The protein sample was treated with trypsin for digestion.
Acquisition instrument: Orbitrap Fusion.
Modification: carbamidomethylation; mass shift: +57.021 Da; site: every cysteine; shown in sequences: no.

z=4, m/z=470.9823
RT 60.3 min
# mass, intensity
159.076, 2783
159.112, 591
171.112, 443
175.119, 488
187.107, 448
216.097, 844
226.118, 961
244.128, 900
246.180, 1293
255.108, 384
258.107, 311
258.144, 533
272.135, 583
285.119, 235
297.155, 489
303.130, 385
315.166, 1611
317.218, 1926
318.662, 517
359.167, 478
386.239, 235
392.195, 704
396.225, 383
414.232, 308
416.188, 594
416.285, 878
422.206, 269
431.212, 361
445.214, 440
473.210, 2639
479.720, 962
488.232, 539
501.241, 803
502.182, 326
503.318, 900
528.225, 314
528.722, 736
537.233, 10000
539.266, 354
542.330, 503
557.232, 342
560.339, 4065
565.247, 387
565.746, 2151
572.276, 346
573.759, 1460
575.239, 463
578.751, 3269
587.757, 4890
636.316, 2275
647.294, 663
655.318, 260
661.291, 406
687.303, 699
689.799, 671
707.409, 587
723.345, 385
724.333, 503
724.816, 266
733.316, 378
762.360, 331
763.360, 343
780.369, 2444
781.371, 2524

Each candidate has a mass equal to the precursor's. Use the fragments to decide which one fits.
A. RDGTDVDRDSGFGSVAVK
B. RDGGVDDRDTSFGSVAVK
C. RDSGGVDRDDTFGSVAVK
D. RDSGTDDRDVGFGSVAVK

Select C (RDSGGVDRDDTFGSVAVK). b and y ions that find a matching peak: 12 for A, 12 for B, 21 for C and 14 for D.

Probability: 99%
Peak annotations: 537.233: b10^2, 587.757: b11^2, 560.339: y6, 578.751: b11-H2O^2, 473.210: b5, 317.218: y3, 315.166: int. GSVA, 246.180: y2, 479.720: b9^2, 226.118: int. GSV-H2O, 244.128: int. GSV, 503.318: y5, 416.285: y4, 528.722: b10-NH3^2, 687.303: b7, 689.799: b13^2, 416.188: b4, 159.112: y3^2, 707.409: y7, 272.135: b2, 258.144: int. SVA, 542.330: y6-H2O, 359.167: b3, 187.107: int. SV, 171.112: int. VA, 445.214: a5, 661.291: b12^2, 255.108: b2-NH3, 733.316: b14^2, 572.276: b6, 528.225: b10-H2O^2, 422.206: b8^2, 655.318: y12^2
Likely interfering peptide: SAGSPFGGMK (2+), giving 159.076: b2, 216.097: b3, 303.130: b4, 392.195: y4, 539.266: y5, 636.316: y6, 723.345: y7, 780.369: y8